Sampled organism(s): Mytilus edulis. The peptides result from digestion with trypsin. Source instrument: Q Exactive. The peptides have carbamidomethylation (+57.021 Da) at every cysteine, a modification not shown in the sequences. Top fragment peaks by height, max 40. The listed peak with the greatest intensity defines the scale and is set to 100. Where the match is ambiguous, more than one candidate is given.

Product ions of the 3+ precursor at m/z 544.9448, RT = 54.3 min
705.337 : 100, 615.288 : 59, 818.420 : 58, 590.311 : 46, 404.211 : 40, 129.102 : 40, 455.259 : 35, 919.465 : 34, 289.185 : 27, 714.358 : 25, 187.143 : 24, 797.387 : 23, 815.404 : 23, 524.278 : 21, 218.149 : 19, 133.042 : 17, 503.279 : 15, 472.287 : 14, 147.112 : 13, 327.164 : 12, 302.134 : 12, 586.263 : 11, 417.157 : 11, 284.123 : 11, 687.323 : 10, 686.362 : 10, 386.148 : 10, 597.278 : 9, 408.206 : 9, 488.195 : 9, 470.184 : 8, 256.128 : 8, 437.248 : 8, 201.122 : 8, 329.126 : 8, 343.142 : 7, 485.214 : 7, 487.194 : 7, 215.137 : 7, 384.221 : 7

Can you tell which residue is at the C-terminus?
K, lysine.

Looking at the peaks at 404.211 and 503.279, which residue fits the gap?
With a residue mass of 99.068, valine (V) matches the gap of 99.068.

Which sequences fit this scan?
1) KTGPACVTLDSVDAAK: 99%

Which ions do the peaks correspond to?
[(129.102, "y1-H2O"), (133.042, "imm. C(cam)"), (147.112, "y1"), (187.143, "internal-TL-CO"), (201.122, "y2-NH3"), (215.137, "internal-TL"), (218.149, "y2"), (256.128, "internal-TGP"), (284.123, "internal-DSV-H2O"), (289.185, "y3"), (302.134, "internal-DSV"), (327.164, "internal-TGPA"), (329.126, "internal-PAC"), (384.221, "b4"), (386.148, "internal-GPAC"), (404.211, "y4"), (408.206, "b8²⁺"), (417.157, "internal-DSVD"), (437.248, "b5-H2O"), (455.259, "b5"), (503.279, "y5"), (590.311, "y6"), (597.278, "b6-H2O"), (615.288, "b6"), (686.362, "a7"), (687.323, "y7-H2O"), (705.337, "y7"), (714.358, "b7"), (797.387, "b8-H2O"), (815.404, "b8"), (818.420, "y8"), (919.465, "y9")]

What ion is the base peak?
m/z 705.337 is y7: the last 7 residues (DSVDAAK), charge 1+.

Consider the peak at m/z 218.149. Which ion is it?
The peak at m/z 218.149 is the ion y2, which here means the last 2 residues (AK), charge 1+.

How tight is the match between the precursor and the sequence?
Error in ppm: -3.9 (calculated m/z 544.9469).

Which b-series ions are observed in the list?
b4, b5, b6, b7 and b8.